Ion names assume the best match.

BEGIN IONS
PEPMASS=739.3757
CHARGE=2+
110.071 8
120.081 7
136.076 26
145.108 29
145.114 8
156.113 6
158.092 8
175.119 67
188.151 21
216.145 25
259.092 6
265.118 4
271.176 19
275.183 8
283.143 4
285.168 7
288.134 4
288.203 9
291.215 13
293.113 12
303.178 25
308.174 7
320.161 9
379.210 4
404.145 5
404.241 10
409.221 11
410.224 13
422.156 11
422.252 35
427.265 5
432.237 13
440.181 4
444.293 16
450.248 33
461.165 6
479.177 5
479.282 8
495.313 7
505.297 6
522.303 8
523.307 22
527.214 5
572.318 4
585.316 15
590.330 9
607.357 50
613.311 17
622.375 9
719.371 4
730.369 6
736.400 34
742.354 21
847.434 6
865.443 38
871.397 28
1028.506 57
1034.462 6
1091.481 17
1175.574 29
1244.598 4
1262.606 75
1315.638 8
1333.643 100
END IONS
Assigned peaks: 175.119 is y1+ +R, 288.203 is y2+ +I, 444.293 is y4+ +GV, 607.357 is y5+ +Y, 736.400 is y6+ +E, 865.443 is y7+ +E, 1028.506 is y8+ +Y, 1175.574 is y9+ +F, 1262.606 is y10+ +S, 216.145 is b1+ +[iTRAQ4plex]-A, 303.178 is b2+ +S, 450.248 is b3+ +F, 613.311 is b4+ +Y, 742.354 is b5+ +E, 871.397 is b6+ +E, 1034.462 is b7+ +Y, 1091.481 is b8+ +G, 158.092 is y1-NH3+, 271.176 is y2-NH3+, 427.265 is y4-NH3+, 590.330 is y5-NH3+, 719.371 is y6-NH3+, 847.434 is y7-H2O+, 1244.598 is y10-H2O+, 285.168 is b2-H2O+, 432.237 is b3-H2O+, 188.151 is a1+, 275.183 is a2+, 422.252 is a3+, 585.316 is a4+, 730.369 is p-H2O++, 259.092 is int(EE), 265.118 is int(YE-CO), 293.113 is int(YE), 320.161 is int(YGV), 404.145 is int(YEE-H2O), 422.156 is int(YEE), 440.181 is int(FYE), 479.177 is int(EEYG), 527.214 is int(SFYE), 120.081 is imm F, 136.076 is imm Y, 145.108 is whole tag
Putative IDs:
1. [iTRAQ4plex]-ASFYEEYGVIR (99%)
Modified residues: an iTRAQ 4-plex tag on the N-terminus
Chemical formula: C66[13C]3H100N15[15N]O20
Calculated monoisotopic mass: 1476.7371 Da
Error: -0.2 ppm
Cleavages seen: 10 of 10
Protein match: GDH/6PGL endoplasmic bifunctional protein (H6pd, Q8CFX1)
Protein's organism: Mus musculus
Order not fixed by the main ion series: none

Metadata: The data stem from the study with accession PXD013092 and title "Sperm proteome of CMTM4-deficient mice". Species of origin: Mus musculus. Proteolysis: trypsin. Instrument: Q Exactive.